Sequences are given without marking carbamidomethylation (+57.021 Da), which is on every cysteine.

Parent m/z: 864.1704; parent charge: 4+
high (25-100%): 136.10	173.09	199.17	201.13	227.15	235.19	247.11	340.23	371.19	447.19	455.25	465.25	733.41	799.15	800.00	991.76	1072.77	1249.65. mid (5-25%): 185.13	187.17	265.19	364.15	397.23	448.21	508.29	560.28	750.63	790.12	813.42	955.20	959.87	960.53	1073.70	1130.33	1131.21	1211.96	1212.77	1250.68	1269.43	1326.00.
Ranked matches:
  AEYTLPELDYDYAALEPHISGQINEIHHSK	0.99
Formula: C155H229N39O51
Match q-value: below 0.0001
From protein: Superoxide dismutase (MSMEG_6636, A0R6Q7)
Residues whose order the peaks leave open: A1-E2, P6-E7, Y12-E16, H18-I19, S20-I26, H28-K30
Marked peaks: 136.10 is immonium Y; 173.09 is a2; 201.13 is b2; 364.15 is b3; 371.19 is y3; 447.19 is b4-18; 448.21 is b4-18 13C; 465.25 is b4; 508.29 is y4; 560.28 is b5-18; 733.41 is y6-17; 750.63 is y13^2; 799.15 is y14^2; 959.87 is y25^3; 960.53 is y8-17; 1072.77 is y19^2; 1130.33 is y20^2; 1211.96 is y21^2; 1249.65 is y11; 1250.68 is y11 13C; 1269.43 is y22^2; 1326.00 is y23^2

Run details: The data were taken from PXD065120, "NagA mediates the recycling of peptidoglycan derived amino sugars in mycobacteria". Organism: Mycolicibacterium smegmatis. Digestion of the proteins employed trypsin. MS/MS acquired on Orbitrap Fusion. Fragment m/z values are accurate only to about 0.5.